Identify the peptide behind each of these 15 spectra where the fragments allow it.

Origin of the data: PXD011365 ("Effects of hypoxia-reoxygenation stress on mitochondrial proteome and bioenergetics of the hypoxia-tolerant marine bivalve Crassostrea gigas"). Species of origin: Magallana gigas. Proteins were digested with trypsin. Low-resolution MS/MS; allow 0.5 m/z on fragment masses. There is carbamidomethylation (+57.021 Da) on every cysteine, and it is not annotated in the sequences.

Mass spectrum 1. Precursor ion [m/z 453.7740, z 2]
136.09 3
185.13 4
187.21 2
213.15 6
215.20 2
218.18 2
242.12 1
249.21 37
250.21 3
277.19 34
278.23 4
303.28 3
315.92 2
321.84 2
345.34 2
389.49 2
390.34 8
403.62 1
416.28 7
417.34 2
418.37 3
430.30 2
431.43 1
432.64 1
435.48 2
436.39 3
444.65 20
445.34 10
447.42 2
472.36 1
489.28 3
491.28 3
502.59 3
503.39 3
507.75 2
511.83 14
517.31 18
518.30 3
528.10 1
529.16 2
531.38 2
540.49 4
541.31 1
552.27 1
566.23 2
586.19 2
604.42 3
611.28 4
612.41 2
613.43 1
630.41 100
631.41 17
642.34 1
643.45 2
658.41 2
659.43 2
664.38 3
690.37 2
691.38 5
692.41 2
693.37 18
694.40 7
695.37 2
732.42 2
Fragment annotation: 303.28 (y2 +QR) | 416.28 (y3 +I) | 517.31 (y4 +T) | 630.41 (y5 +L) | 277.19 (b2 +YI) | 390.34 (b3 +L) | 491.28 (b4 +T) | 604.42 (b5 +I) | 249.21 (a2) | 444.65 (precursor-H2O 2+) | 417.34 (y3 isotope) | 518.30 (y4 isotope) | 631.41 (y5 isotope)
Candidate peptides:
- YILTIQR | secure, 98%
Calculated monoisotopic mass: 905.5335 Da; Precursor error: -0.0 ppm; Cleavages seen: 4 of 6; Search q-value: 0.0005; Measured neutral mass: 905.533 Da

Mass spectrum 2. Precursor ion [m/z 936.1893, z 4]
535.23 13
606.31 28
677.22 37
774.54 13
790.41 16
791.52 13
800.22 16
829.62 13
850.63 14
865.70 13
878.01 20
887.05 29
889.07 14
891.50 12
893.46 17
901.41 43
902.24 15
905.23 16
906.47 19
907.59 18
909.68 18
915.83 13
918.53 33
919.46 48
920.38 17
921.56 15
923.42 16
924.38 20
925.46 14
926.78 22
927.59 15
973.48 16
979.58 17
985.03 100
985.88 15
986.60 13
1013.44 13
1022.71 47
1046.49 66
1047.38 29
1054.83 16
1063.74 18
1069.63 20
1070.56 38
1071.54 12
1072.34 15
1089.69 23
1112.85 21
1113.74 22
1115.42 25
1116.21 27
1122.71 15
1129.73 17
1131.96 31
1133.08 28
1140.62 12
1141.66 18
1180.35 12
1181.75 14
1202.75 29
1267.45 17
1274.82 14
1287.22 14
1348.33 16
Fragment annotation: 535.23 (y5) | 606.31 (y6 +A) | 677.22 (y7 +A) | 790.41 (y8 +I) | 919.46 (y9 +E) | 1072.34 (y19 2+) | 1202.75 (b22 2+) | 1348.33 (b24 2+ +KY) | 985.03 (b26 3+ +QE) | 1022.71 (b27 3+ +I) | 1046.49 (b28 3+ +A) | 1131.96 (b31 3+ +AEG) | 901.41 (y9-H2O) | 902.24 (y9-H2O isotope) | 920.38 (y9 isotope)
Candidate peptides:
- TNIQSSTHDSVEDANTALQLYDKYQEIAAEGSDK | probable, 90%
Calculated monoisotopic mass: 3740.7289 Da; Precursor error: -0.2 ppm; Cleavages seen: 9 of 33; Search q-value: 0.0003; Measured neutral mass: 3740.728 Da

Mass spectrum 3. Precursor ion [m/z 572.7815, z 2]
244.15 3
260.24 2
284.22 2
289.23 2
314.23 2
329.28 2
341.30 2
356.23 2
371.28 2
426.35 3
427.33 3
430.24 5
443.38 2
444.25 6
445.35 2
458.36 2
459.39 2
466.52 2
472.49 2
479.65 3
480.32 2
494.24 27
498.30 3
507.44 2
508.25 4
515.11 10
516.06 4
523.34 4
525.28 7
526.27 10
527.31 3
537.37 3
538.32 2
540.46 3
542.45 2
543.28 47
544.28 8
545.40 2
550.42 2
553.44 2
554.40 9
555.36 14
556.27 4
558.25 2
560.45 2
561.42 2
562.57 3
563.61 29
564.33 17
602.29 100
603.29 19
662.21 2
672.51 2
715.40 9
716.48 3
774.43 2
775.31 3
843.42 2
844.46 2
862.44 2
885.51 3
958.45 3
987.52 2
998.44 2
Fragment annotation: 289.23 (y3 +GGR) | 602.29 (y6 +PTD) | 715.40 (y7 +I) | 843.42 (y8 +Q) | 958.45 (y9 +D) | 523.34 (y10 2+ +S) | 430.24 (b4) | 543.28 (b5 +I) | 525.28 (b5-H2O) | 526.27 (b5-NH3) | 563.61 (precursor-H2O 2+) | 527.31 (b5-NH3 isotope) | 544.28 (b5 isotope) | 603.29 (y6 isotope) | 716.48 (y7 isotope) | 844.46 (y8 isotope)
Candidate peptides:
- VSDQIPTDGGR | secure, 99%
Calculated monoisotopic mass: 1143.5520 Da; Precursor error: -3.1 ppm; Cleavages seen: 6 of 10; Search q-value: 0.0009; Measured neutral mass: 1143.548 Da

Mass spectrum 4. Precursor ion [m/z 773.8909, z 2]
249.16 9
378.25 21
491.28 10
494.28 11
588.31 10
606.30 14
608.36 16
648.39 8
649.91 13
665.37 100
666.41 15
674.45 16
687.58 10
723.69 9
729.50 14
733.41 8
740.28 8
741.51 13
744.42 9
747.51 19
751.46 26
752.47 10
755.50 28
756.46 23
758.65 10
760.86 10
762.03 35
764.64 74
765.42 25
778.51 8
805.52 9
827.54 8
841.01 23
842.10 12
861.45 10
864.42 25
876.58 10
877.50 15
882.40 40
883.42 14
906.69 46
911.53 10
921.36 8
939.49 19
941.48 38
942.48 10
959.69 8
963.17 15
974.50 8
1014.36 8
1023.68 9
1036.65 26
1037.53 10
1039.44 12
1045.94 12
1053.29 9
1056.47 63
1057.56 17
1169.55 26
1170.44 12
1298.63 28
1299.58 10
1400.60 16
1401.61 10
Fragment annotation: 494.28 (y4) | 608.36 (y5 +N) | 665.37 (y6 +G) | 778.51 (y7 +L) | 941.48 (y8 +Y) | 1056.47 (y9 +D) | 1169.55 (y10 +I) | 1298.63 (y11 +E) | 649.91 (y11 2+) | 249.16 (b2 +TF) | 378.25 (b3 +E) | 491.28 (b4 +I) | 606.30 (b5 +D) | 882.40 (b7 +YL) | 939.49 (b8 +G) | 1400.60 (b12) | 648.39 (y6-NH3) | 1039.44 (y9-NH3) | 588.31 (b5-H2O) | 864.42 (b7-H2O) | 921.36 (b8-H2O) | 764.64 (precursor-H2O 2+) | 666.41 (y6 isotope) | 883.42 (b7 isotope) | 942.48 (y8 isotope) | 1057.56 (y9 isotope) | 1170.44 (y10 isotope) | 1299.58 (y11 isotope) | 1401.61 (b12 isotope)
Candidate peptides:
- TFEIDYLGNTFVK | secure, 99%
Calculated monoisotopic mass: 1545.7715 Da; Precursor error: -2.8 ppm; Cleavages seen: 9 of 12; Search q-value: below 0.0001; Measured neutral mass: 1545.767 Da

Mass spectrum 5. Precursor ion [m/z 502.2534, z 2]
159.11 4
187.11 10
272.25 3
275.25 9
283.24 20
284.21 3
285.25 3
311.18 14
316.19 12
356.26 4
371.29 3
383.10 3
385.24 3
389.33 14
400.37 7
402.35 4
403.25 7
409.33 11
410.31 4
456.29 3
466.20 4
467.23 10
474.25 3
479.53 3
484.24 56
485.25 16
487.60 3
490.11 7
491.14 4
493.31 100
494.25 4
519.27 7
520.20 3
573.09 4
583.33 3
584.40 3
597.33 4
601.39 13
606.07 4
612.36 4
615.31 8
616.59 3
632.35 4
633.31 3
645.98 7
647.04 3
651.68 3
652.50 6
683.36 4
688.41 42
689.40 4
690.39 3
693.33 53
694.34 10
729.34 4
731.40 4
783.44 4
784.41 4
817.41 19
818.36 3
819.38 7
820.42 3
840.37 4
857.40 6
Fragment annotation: 275.25 (y3 +GAK) | 389.33 (y4 +N) | 601.39 (y6 +VL) | 688.41 (y7 +S) | 817.41 (y8 +E) | 409.33 (y8 2+) | 187.11 (b2 +DA) | 316.19 (b3 +E) | 403.25 (b4 +S) | 615.31 (b6 +VL) | 729.34 (b7 +N) | 857.40 (b9 +GA) | 371.29 (y4-H2O) | 583.33 (y6-H2O) | 584.40 (y6-NH3) | 385.24 (b4-H2O) | 484.24 (b5-H2O) | 597.33 (b6-H2O) | 840.37 (b9-NH3) | 159.11 (a2) | 474.25 (a5) | 493.31 (precursor-H2O 2+) | 689.40 (y7 isotope) | 818.36 (y8 isotope)
Candidate peptides:
- DAESVLNGAK | probable, 90%
Calculated monoisotopic mass: 1002.4982 Da; Precursor error: -5.9 ppm; Cleavages seen: 6 of 9; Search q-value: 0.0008; Measured neutral mass: 1002.492 Da

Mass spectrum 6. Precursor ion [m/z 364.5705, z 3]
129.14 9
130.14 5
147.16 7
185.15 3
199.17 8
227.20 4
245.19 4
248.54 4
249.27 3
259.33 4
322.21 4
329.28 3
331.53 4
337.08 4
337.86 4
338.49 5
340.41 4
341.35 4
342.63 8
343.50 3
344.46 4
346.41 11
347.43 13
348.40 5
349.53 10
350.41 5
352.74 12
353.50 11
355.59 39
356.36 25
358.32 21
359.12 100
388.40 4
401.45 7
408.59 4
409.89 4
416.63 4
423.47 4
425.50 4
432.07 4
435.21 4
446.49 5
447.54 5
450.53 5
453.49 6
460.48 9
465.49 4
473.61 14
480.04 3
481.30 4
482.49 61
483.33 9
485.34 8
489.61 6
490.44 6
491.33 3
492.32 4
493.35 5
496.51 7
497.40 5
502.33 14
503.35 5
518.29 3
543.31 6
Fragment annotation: 147.16 (y1 +K) | 482.49 (y9 2+) | 129.14 (y1-H2O) | 358.32 (b7-H2O 2+) | 473.61 (b9 2+ or y9-H2O 2+)
Candidate peptides:
- KPTVGIHVLK | favoured, 80%
Measured neutral mass: 1090.690 Da

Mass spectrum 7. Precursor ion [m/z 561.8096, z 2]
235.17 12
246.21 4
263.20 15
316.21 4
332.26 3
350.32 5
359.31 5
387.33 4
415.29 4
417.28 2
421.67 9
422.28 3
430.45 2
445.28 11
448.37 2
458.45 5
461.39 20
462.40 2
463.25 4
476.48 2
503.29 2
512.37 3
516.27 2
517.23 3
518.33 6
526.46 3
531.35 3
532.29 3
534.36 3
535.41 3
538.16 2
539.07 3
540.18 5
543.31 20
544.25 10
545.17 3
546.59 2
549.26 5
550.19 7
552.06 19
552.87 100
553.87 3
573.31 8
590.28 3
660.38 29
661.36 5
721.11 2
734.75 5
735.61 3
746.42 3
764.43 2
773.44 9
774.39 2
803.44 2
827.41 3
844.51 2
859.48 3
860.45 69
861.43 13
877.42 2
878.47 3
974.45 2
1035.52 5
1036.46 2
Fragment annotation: 246.21 (y2 +AR) | 359.31 (y3 +I) | 458.45 (y4 +V) | 573.31 (y5 +D) | 660.38 (y6 +S) | 773.44 (y7 +I) | 860.45 (y8 +S) | 263.20 (b2 +VY) | 350.32 (b3 +S) | 463.25 (b4 +I) | 550.19 (b5 +S) | 764.43 (b7 +DV) | 877.42 (b8 +I) | 421.67 (y8-H2O 2+) | 332.26 (b3-H2O) | 445.28 (b4-H2O) | 532.29 (b5-H2O) | 746.42 (b7-H2O) | 859.48 (b8-H2O) | 235.17 (a2) | 552.87 (precursor-H2O 2+) | 661.36 (y6 isotope) | 774.39 (y7 isotope) | 861.43 (y8 isotope)
Candidate peptides:
- VYSISDVIAR | secure, 99%
Calculated monoisotopic mass: 1121.6081 Da; Precursor error: -3.0 ppm; Cleavages seen: 7 of 9; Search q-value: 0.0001; Measured neutral mass: 1121.605 Da

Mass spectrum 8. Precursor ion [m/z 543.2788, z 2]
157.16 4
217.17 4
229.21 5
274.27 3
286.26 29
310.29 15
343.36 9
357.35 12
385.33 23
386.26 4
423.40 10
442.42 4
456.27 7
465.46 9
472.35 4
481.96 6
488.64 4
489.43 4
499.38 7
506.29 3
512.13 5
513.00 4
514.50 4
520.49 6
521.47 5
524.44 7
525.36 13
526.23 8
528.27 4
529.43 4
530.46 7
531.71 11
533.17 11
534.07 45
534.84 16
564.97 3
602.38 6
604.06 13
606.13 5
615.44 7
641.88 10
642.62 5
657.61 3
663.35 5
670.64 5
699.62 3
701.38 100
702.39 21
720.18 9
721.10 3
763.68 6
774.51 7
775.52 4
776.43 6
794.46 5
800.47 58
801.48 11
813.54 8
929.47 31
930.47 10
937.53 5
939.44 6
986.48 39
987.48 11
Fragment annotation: 310.29 (y2 +YK) | 423.40 (y3 +I) | 701.38 (y5 +YD) | 800.47 (y6 +V) | 929.47 (y7 +E) | 465.46 (y7 2+) | 986.48 (y8 +G) | 157.16 (b2 +VG) | 286.26 (b3 +E) | 385.33 (b4 +V) | 663.35 (b6 +YD) | 776.43 (b7 +I) | 939.44 (b8 +Y) | 534.07 (precursor-H2O 2+) | 386.26 (b4 isotope) | 702.39 (y5 isotope) | 801.48 (y6 isotope) | 930.47 (y7 isotope) | 987.48 (y8 isotope)
Candidate peptides:
- VGEVYDIYK | secure, 99%
Calculated monoisotopic mass: 1084.5441 Da; Precursor error: -0.9 ppm; Cleavages seen: 7 of 8; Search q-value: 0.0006; Taxon: Magallana gigas; Measured neutral mass: 1084.543 Da

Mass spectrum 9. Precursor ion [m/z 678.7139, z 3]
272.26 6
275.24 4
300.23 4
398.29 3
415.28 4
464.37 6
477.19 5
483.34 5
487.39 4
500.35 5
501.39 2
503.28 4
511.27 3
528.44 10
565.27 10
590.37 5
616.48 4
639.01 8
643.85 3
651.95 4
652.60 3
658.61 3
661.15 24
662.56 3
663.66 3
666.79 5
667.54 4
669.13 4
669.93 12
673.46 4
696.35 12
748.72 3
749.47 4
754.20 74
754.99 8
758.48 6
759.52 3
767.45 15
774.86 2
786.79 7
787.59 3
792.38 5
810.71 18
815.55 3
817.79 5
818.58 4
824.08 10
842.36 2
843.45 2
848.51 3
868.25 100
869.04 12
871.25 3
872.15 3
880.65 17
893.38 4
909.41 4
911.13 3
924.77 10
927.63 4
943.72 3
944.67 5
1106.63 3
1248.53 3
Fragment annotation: 927.63 (y8) | 464.37 (y8 2+) | 754.20 (y13 2+) | 810.71 (y14 2+ +I) | 868.25 (y15 2+ +D) | 924.77 (y16 2+ +L) | 300.23 (b2 +WL) | 415.28 (b3 +D) | 944.67 (b16 2+) | 696.35 (y12-H2O 2+) | 848.51 (b7-H2O) | 272.26 (a2) | 528.44 (y9 2+ or b4)
Candidate peptides:
- WLDIPQLIKPEEITNPK | probable, 90%
Calculated monoisotopic mass: 2033.1197 Da; Precursor error: +0.1 ppm; Cleavages seen: 6 of 16; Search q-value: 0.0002; Measured neutral mass: 2033.120 Da

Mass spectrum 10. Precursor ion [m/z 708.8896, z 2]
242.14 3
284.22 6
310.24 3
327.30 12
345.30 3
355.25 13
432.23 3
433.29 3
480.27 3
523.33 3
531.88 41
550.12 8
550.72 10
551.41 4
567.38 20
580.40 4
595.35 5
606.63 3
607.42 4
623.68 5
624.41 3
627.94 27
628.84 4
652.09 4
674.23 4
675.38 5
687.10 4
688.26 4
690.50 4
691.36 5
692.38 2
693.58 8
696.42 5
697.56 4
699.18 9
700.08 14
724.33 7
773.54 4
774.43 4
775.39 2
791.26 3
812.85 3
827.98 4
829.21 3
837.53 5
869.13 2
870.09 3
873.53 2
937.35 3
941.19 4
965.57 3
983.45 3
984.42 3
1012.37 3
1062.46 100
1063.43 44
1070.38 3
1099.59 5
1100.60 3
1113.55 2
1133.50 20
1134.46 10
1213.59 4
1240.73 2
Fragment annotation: 480.27 (y4) | 595.35 (y5 +D) | 724.33 (y6 +E) | 837.53 (y7 +I) | 965.57 (y8 +Q) | 1062.46 (y9 +P) | 531.88 (y9 2+) | 1133.50 (y10 +A) | 567.38 (y10 2+) | 284.22 (b3 +LGI) | 355.25 (b4 +A) | 580.40 (b6 +PQ) | 693.58 (b7 +I) | 1213.59 (b11) | 675.38 (b7-H2O) | 327.30 (a4) | 700.08 (precursor-H2O 2+) | 1063.43 (y9 isotope) | 1134.46 (y10 isotope)
Candidate peptides:
- LGIAPQIEDLYGK | secure, 99%
Calculated monoisotopic mass: 1415.7660 Da; Precursor error: -1.0 ppm; Cleavages seen: 8 of 12; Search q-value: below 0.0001; Measured neutral mass: 1415.765 Da

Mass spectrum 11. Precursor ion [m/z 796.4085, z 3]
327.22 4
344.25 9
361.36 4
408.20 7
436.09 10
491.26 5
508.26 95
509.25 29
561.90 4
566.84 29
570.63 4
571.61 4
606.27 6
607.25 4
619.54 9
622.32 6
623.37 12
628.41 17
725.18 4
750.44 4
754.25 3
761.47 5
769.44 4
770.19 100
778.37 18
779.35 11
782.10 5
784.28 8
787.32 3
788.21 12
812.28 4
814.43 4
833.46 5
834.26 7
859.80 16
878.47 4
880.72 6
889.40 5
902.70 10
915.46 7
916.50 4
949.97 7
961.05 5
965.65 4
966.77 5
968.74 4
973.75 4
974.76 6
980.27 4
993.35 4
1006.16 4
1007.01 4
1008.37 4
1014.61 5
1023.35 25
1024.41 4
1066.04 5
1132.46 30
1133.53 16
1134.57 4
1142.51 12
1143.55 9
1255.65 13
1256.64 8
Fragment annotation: 833.46 (y7) | 1132.46 (y10 +PDS) | 566.84 (y10 2+) | 880.72 (y16 2+) | 973.75 (y17 2+ +W) | 915.46 (b8) | 1014.61 (b9 +V) | 508.26 (b9 2+) | 1142.51 (b10 +Q) | 1255.65 (b11 +L) | 778.37 (b14 2+ +PDS) | 606.27 (y5-NH3) | 619.54 (b11-H2O 2+) | 623.37 (y5 or y11 2+) | 628.41 (b5 or b11 2+) | 916.50 (b8 isotope) | 1133.53 (y10 isotope) | 1143.55 (b10 isotope) | 1256.64 (b11 isotope)
Candidate peptides:
- LLTNWGTEVQLPDSPITYDPK | probable, 90%
Calculated monoisotopic mass: 2386.2056 Da; Precursor error: -0.8 ppm; Cleavages seen: 7 of 20; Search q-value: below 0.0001; Measured neutral mass: 2386.204 Da

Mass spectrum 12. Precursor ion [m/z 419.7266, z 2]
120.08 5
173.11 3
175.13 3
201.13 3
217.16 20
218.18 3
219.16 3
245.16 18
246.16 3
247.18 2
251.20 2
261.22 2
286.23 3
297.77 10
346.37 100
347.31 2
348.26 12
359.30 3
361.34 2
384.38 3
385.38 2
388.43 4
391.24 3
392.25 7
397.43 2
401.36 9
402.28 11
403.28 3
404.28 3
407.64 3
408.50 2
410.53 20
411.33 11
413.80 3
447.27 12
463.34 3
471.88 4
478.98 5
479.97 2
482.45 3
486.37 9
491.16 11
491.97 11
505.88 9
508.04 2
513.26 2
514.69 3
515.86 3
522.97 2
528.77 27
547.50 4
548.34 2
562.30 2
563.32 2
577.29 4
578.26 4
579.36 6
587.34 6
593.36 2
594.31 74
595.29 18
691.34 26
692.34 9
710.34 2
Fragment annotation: 261.22 (y2 +NK) | 348.26 (y3 +S) | 447.27 (y4 +V) | 594.31 (y5 +F) | 297.77 (y5 2+) | 691.34 (y6 +P) | 346.37 (y6 2+) | 245.16 (b2 +FP) | 392.25 (b3 +F) | 491.16 (b4 +V) | 577.29 (y5-NH3) | 217.16 (a2) | 595.29 (y5 isotope)
Candidate peptides:
- FPFVSNK | secure, 99%
Calculated monoisotopic mass: 837.4385 Da; Precursor error: +0.2 ppm; Cleavages seen: 5 of 6; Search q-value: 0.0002; Measured neutral mass: 837.439 Da

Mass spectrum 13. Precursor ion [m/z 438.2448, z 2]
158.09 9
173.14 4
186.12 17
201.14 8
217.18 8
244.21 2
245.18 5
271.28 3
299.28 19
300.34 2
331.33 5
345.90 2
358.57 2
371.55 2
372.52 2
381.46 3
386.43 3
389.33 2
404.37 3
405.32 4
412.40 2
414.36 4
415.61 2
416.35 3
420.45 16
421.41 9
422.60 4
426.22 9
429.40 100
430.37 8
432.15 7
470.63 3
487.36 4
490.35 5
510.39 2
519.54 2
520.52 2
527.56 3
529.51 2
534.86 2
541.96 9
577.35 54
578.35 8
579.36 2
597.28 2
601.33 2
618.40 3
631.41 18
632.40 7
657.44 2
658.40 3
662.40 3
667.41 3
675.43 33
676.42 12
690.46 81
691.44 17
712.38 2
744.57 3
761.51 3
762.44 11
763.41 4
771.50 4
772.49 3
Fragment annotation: 389.33 (y3 +LEK) | 490.35 (y4 +T) | 577.35 (y5 +S) | 690.46 (y6 +L) | 761.51 (y7 +A) | 186.12 (b2 +NA) | 299.28 (b3 +L) | 487.36 (b5 +ST) | 712.38 (b7-NH3) | 158.09 (a2) | 271.28 (a3) | 429.40 (precursor-H2O 2+) | 578.35 (y5 isotope) | 691.44 (y6 isotope)
Candidate peptides:
- NALSTLEK | secure, 99%
Calculated monoisotopic mass: 874.4760 Da; Precursor error: -1.1 ppm; Cleavages seen: 5 of 7; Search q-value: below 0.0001; Measured neutral mass: 874.475 Da

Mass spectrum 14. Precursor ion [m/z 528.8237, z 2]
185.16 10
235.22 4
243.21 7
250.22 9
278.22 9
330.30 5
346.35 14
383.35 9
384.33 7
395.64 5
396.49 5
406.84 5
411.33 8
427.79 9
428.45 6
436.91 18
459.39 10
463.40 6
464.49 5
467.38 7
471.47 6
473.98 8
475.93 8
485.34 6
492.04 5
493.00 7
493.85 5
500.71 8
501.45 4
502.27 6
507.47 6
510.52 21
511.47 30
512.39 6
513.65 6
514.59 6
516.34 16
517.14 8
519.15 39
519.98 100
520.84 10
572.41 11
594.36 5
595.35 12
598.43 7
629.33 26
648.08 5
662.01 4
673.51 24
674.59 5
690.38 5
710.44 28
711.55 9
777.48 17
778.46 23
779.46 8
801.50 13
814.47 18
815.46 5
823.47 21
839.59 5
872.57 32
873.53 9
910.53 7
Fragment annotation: 346.35 (y4) | 459.39 (y5 +L) | 572.41 (y6 +L) | 673.51 (y7 +T) | 801.50 (y8 +Q) | 872.57 (y9 +A) | 436.91 (y9 2+) | 185.16 (b2 +LA) | 384.33 (b4 +AQ) | 485.34 (b5 +T) | 598.43 (b6 +L) | 711.55 (b7 +L) | 839.59 (b9 +GA) | 910.53 (b10 +A) | 467.38 (b5-H2O) | 519.98 (precursor-H2O 2+) | 674.59 (y7 isotope) | 873.53 (y9 isotope)
Candidate peptides:
- LAAQTLLGAAK | secure, 99%
Calculated monoisotopic mass: 1055.6339 Da; Precursor error: -1.0 ppm; Cleavages seen: 8 of 10; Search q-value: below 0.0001; Measured neutral mass: 1055.633 Da

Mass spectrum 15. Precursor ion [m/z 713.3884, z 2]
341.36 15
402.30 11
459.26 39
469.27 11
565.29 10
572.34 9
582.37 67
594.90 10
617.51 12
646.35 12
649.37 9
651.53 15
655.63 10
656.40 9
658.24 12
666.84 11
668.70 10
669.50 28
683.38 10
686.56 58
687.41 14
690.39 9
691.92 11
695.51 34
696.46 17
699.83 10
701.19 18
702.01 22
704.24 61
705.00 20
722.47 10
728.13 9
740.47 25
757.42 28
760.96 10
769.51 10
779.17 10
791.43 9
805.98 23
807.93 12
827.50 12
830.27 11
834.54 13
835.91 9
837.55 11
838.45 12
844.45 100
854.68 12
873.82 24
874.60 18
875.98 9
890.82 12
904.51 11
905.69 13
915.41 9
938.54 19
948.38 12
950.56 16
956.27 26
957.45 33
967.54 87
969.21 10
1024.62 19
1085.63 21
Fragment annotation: 402.30 (y4) | 459.26 (y5 +G) | 572.34 (y6 +I) | 686.56 (y7 +N) | 757.42 (y8 +A) | 844.45 (y9 +S) | 957.45 (y10 +L) | 1085.63 (y11 +Q) | 341.36 (b3 +NIL) | 469.27 (b4 +Q) | 582.37 (b5 +L) | 669.50 (b6 +S) | 740.47 (b7 +A) | 967.54 (b9 +NI) | 1024.62 (b10 +G) | 565.29 (b5-NH3) | 722.47 (b7-H2O) | 950.56 (b9-NH3) | 704.24 (precursor-H2O 2+) | 687.41 (y7 isotope)
Candidate peptides:
- NILQLSANIGPTQG | secure, 99%
Calculated monoisotopic mass: 1424.7623 Da; Precursor error: -0.1 ppm; Cleavages seen: 8 of 13; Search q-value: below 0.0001; Measured neutral mass: 1424.762 Da